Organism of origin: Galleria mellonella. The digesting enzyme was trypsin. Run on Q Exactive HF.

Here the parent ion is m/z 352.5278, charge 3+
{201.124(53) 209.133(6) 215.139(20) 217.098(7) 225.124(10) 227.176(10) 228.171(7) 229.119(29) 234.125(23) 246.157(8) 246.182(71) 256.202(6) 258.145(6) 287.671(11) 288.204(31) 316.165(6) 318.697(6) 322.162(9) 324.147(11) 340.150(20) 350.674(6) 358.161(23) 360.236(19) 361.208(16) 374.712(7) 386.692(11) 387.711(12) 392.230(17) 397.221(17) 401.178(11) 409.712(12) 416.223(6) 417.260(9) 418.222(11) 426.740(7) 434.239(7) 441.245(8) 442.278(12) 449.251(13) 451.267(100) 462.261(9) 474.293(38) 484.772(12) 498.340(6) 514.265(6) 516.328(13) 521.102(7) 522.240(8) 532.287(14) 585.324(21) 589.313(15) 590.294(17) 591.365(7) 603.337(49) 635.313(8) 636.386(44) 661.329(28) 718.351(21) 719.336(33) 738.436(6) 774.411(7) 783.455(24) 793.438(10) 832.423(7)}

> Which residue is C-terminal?
R = arginine.

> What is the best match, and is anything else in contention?
SANFK(+57.02)YIR (prob. 0.90)

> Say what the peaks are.
- y2, 288.204
- y4++, 318.697
- y5++, 392.230
- y3-NH3, 434.239
- y6++, 449.251
- y3, 451.267
- y7++, 484.772
- y4, 636.386
- y5, 783.455

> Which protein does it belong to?
Apolipophorin (Q68YP1), residues 221 to 228; number of other genes with the same peptide: 1.